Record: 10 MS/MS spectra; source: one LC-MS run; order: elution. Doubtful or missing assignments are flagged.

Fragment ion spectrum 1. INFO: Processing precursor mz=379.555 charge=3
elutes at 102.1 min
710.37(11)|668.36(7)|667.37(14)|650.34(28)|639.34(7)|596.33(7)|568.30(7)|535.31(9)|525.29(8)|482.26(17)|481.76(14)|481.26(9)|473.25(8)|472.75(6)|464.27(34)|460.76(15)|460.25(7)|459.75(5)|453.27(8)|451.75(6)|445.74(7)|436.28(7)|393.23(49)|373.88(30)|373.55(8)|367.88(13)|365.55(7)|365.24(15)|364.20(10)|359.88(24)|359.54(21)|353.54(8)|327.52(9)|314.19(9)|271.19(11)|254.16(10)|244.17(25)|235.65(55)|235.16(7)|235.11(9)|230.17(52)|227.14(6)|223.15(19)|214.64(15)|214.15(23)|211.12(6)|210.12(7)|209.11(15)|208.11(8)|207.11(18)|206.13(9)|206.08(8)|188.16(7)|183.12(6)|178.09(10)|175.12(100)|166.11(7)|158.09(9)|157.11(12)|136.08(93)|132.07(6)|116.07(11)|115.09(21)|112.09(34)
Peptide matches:
  [TMT6plex]-YAADRRR [likely]
What each peak is:
112.09	immonium R-NH3
136.08	immonium Y
157.11	y1-H2O
158.09	y1-NH3
166.11	y2^2
175.12	y1
230.17	tag ion
235.65	y3-NH3^2
244.17	y3^2
314.19	y2-NH3
364.20	y6-NH3^2
365.24	a1
373.55	prec-H2O^3
373.88	prec-NH3^3
393.23	b1
436.28	a2
464.27	b2
535.31	b3
650.34	b4

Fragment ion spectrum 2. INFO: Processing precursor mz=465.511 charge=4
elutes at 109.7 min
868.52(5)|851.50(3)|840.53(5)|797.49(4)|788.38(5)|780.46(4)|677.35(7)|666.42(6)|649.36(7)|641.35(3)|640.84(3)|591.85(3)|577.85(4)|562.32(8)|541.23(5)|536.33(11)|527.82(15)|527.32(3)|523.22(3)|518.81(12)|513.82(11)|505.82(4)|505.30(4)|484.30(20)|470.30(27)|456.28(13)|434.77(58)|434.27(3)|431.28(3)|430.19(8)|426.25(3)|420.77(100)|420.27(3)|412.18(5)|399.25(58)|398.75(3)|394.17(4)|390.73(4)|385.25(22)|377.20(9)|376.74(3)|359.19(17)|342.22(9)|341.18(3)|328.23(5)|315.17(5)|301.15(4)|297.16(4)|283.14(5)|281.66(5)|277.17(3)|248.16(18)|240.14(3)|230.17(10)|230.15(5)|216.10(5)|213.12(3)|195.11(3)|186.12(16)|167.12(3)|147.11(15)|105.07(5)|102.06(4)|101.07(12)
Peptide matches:
  [TMT6plex]-SRPLNAVSQDGK[TMT6plex]E [very likely]
Molecular formula: C73[13C]8H137N21[15N]2O26 | Theoretical neutral mass: 1858.0314 Da | Specificity: one end was not made by the enzyme
What each peak is:
101.07	immonium Q
102.06	immonium E
230.17	tag ion
277.17	b3-NH3^2
297.16	internal VSQ-H2O
315.17	internal VSQ
342.22	b4^2
390.73	b5-NH3^2
399.25	b5^2
426.25	b6-NH3^2
430.19	internal VSQD
434.77	b6^2
456.28	b2-NH3
484.30	b7^2
518.81	b8-H2O^2
527.82	b8^2
591.85	b9^2
640.84	b10-NH3^2
649.36	b10^2
666.42	b4-NH3
780.46	b5-NH3
797.49	b5
840.53	a6
851.50	b6-NH3
868.52	b6

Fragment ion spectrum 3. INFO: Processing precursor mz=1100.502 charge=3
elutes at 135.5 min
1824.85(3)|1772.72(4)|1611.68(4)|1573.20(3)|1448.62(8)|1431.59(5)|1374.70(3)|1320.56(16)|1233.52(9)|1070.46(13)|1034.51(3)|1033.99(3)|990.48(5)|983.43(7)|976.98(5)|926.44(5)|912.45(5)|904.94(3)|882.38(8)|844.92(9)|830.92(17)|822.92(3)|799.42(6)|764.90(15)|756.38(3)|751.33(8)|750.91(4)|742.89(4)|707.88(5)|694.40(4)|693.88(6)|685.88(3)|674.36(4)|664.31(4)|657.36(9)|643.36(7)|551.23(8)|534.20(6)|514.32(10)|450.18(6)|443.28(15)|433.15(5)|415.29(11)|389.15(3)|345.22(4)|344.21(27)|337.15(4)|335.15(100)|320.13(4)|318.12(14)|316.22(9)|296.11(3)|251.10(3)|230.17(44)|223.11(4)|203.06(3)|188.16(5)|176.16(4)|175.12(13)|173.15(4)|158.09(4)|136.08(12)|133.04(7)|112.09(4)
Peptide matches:
  [TMT6plex]-NVAC[Carbamidomethyl]K[TMT6plex]NGQ[Ammonia-loss]TNC[Carbamidomethyl]YQSYSTMSITDC[Carbamidomethyl]R [long shot]
  [TMT6plex]-NVAC[Carbamidomethyl]K[TMT6plex]N[Ammonia-loss]GQTNC[Carbamidomethyl]YQSYSTMSITDC[Carbamidomethyl]R [long shot]
The fragments leave the site open.
What each peak is (top candidate):
112.09	immonium R-NH3
133.04	immonium C(cam)
136.08	immonium Y
158.09	y1-NH3
175.12	y1
223.11	internal SY-CO
230.17	tag ion
251.10	internal SY
316.22	a1
318.12	y2-NH3
320.13	internal STM
335.15	y2
344.21	b1
415.29	a2
433.15	y3-NH3
443.28	b2
450.18	y3
514.32	b3
534.20	y4-NH3
551.23	y4
657.36	b8^2
664.31	y5
707.88	b9^2
756.38	b10-NH3^2
764.90	b10^2
844.92	b11^2
882.38	y7
983.43	y8
990.48	b13^2
1033.99	b14^2
1070.46	y9
1233.52	y10
1320.56	y11
1431.59	y12-NH3
1448.62	y12
1611.68	y13

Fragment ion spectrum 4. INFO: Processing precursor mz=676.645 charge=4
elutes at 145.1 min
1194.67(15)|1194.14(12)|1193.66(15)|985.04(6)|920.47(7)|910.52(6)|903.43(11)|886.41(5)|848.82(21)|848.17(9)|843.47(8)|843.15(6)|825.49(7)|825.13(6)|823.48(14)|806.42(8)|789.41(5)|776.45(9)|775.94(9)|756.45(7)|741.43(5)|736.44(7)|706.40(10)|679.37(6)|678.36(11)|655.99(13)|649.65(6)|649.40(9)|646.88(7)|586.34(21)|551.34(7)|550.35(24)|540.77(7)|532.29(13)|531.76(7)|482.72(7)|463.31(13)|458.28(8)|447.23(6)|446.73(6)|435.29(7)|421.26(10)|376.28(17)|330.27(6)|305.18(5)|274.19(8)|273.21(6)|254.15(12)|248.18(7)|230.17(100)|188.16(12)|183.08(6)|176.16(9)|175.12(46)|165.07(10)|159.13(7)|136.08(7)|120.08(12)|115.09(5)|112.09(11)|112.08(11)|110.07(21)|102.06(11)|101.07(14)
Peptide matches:
  [TMT6plex]-FK[TMT6plex]YLGTQDRAQLSSVSSK[TMT6plex] picked at isotope +1 [very likely]
Molecular formula: C112[13C]12H203N28[15N]3O35 | Theoretical neutral mass: 2701.5371 Da | Source protein: Zinc finger CCCH-type antiviral protein 1 (Zc3hav1, Q3UPF5) | Location: 294-311
What each peak is:
101.07	immonium Q
112.09	immonium R-NH3
120.08	immonium F
136.08	immonium Y
230.17	tag ion
376.28	y1
463.31	y2
550.35	y3
649.40	y4
706.40	b8^2
736.44	y5
775.94	b9-NH3^2
776.45	b9-NH3^2+i
823.48	y6
985.04	y16^2

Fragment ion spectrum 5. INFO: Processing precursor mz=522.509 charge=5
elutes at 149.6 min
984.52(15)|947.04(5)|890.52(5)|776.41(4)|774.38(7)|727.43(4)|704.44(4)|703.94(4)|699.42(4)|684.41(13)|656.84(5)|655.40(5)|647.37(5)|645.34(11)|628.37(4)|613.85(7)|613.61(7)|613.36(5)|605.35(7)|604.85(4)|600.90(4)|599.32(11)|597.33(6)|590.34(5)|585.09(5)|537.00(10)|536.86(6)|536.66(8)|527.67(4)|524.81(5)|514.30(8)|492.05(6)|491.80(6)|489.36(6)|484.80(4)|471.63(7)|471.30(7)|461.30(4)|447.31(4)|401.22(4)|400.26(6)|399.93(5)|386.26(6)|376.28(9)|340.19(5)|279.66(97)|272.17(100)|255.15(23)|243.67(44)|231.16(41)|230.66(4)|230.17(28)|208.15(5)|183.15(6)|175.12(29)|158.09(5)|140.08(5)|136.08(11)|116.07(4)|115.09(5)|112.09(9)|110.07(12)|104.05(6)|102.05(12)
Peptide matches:
  [TMT6plex]-RGNGLIK[TMT6plex]VN[Deamidated]GRPLEMIEPR [toss-up]
  [TMT6plex]-RGN[Deamidated]GLIK[TMT6plex]VNGRPLEMIEPR [toss-up]
The fragments leave the site open.
Source protein: Small ribosomal subunit protein uS9 (Rps16, P14131) | Location: 27-45
What each peak is (top candidate):
102.05	immonium E
104.05	immonium M
112.09	immonium R-NH3
158.09	y1-NH3
175.12	y1
230.17	tag ion
255.15	y2-NH3
272.17	y2
340.19	internal PLE
399.93	b7^3
400.26	b7^3+i
401.22	y3
471.30	b9^3
471.63	b9^3+i
514.30	y4
590.34	y13^3
597.33	b4-NH3
599.32	y10^2
645.34	y5
655.40	b14^3
656.84	y11^2
774.38	y6
984.52	y8

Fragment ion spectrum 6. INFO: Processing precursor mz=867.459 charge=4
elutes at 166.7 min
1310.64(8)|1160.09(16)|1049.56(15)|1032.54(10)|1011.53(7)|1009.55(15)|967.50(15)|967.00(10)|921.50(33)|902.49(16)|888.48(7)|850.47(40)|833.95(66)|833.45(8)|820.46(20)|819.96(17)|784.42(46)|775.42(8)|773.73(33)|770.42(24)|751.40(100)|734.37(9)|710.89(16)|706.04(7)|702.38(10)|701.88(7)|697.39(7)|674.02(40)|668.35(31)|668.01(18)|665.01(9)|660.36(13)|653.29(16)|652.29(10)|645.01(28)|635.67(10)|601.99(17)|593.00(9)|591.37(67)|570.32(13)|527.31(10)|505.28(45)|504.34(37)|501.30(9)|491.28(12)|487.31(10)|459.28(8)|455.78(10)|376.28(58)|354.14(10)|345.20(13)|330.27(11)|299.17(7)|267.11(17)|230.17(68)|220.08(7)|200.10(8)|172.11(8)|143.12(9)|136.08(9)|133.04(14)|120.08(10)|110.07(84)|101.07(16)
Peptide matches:
  [TMT6plex]-DRC[Trioxidation]K[TMT6plex]PVNTFVHESLADVQAVC[Carbamidomethyl]SQK[TMT6plex] [very likely]
Molecular formula: C139[13C]12H247N38[15N]3O47S2 | Theoretical neutral mass: 3465.7953 Da | Source protein: Ribonuclease pancreatic (RNASE1, P61823) | Location: 64-87
What each peak is:
101.07	immonium Q
110.07	immonium H
120.08	immonium F
133.04	immonium C(cam)
172.11	internal QA-CO
200.10	internal QA
230.17	tag ion
267.11	internal HE
299.17	internal VQA
345.20	b1
354.14	internal HES
376.28	y1
487.31	y2-NH3
501.30	b2
504.34	y2
505.28	b4^2
591.37	y3
601.99	b11^3
645.01	b12^3
652.29	b3
660.36	b7^2
674.02	b13^3
701.88	b8-H2O^2
702.38	b8-H2O^2+i
710.89	b8^2
734.37	y4-NH3
751.40	y4
773.73	b16^3
775.42	b9-H2O^2
784.42	b9^2
833.45	y5-NH3
833.95	b10^2
850.47	y5
902.49	b11^2
921.50	y6
967.00	b12^2
967.50	b12^2+i
1009.55	b4
1032.54	y7-NH3
1049.56	y7
1160.09	b16^2

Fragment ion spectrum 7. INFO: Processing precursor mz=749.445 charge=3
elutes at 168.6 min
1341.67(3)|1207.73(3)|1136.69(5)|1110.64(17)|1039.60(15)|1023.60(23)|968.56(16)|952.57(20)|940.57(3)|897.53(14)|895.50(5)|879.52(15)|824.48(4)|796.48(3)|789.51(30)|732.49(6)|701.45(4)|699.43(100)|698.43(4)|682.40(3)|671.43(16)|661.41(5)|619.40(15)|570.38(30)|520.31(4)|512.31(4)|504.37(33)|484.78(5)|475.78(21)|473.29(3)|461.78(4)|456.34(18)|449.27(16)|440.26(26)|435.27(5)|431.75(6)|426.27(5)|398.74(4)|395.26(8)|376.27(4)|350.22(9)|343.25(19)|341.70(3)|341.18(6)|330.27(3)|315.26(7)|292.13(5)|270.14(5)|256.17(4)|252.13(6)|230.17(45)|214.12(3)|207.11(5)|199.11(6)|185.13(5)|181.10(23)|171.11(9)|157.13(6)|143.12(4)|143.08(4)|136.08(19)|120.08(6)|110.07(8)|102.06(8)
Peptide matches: unknown

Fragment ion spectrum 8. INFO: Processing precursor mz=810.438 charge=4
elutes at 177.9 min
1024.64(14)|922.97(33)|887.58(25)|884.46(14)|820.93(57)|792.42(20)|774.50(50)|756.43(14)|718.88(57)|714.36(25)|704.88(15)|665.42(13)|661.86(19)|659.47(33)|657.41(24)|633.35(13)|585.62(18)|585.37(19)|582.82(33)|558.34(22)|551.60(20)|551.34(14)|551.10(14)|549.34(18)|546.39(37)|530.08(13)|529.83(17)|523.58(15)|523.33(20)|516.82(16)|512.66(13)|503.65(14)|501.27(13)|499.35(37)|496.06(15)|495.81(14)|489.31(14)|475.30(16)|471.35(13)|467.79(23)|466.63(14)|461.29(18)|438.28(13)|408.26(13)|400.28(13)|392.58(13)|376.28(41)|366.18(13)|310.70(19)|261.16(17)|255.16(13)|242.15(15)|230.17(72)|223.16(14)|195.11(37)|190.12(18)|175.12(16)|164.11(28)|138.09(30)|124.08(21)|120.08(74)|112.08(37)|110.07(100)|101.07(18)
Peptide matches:
  [TMT6plex]-K[TMT6plex]NNFSDTGNFGFGIQEHIDLGIK[TMT6plex] [very likely]
Molecular formula: C138[13C]12H231N34[15N]3O42 | Theoretical neutral mass: 3237.7391 Da
What each peak is:
101.07	immonium Q
110.07	immonium H
120.08	immonium F
230.17	tag ion
242.15	internal IQ
366.18	internal HID
376.28	y1
408.26	b3^2
471.35	y2-H2O
546.39	y3
582.82	b6^2
633.35	b7^2
659.47	y4
661.86	b8^2
718.88	b9^2
774.50	y5
792.42	b10^2
820.93	b11^2
887.58	y6
922.97	b13^2
1024.64	y7

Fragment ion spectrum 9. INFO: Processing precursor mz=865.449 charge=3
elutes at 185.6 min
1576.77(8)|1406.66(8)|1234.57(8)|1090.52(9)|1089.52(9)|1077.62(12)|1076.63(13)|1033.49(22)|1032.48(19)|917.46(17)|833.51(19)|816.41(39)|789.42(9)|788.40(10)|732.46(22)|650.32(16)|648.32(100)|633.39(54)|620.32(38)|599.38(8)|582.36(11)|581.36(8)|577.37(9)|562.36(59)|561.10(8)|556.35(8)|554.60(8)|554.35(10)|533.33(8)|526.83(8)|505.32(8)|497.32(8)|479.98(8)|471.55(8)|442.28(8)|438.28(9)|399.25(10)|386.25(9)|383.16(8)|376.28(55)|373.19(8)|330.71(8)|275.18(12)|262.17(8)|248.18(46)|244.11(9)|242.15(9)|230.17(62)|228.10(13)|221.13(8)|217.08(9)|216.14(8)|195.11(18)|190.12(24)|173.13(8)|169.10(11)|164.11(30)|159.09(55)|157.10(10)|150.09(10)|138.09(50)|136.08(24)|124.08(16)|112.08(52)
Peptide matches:
  [TMT6plex]-YD[Dehydrated]SAPATDGSGTALGWTVAWK[TMT6plex] [likely]
  [TMT6plex]-YDS[Dehydrated]APATDGSGTALGWTVAWK[TMT6plex] [long shot]
The fragments leave the site open.
Source protein: Streptavidin (P22629) | Location: 84-104
What each peak is (top candidate):
136.08	immonium Y
159.09	immonium W
169.10	internal AP
217.08	internal TD
230.17	tag ion
244.11	internal GW
376.28	y1
562.36	y2
620.32	a4
633.39	y3
648.32	b4
732.46	y4
816.41	b6
833.51	y5
917.46	b7
1032.48	b8
1033.49	b8+i
1089.52	b9
1090.52	b9+i

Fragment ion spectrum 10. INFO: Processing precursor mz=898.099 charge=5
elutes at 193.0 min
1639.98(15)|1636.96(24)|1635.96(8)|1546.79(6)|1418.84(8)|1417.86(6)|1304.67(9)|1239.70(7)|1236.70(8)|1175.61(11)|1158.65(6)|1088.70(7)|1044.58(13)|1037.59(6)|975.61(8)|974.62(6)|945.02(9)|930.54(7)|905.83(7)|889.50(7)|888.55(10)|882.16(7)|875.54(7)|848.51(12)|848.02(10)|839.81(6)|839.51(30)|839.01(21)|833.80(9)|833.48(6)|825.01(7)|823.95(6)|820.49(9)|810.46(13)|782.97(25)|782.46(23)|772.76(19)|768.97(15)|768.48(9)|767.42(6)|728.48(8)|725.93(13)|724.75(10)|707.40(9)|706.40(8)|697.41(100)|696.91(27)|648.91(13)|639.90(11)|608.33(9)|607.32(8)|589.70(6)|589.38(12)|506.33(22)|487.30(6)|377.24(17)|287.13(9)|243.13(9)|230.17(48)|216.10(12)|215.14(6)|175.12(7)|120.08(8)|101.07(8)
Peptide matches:
  IVK[TMT6plex]PNGEK[TMT6plex]PDEFESGISQALLELEMNSDLK[TMT6plex]AQLR [toss-up]
What each peak is:
101.07	immonium Q
120.08	immonium F
175.12	y1
230.17	tag ion
487.30	y4
767.42	y11^2
768.97	b10^2
823.95	y12^2
833.48	b11^2
945.02	y14^2

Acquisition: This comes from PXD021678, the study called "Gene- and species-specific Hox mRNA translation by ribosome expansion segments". The sample was obtained from Mus musculus. Enzyme: trypsin. Note that the data were acquired on LTQ Orbitrap Elite with HCD fragmentation.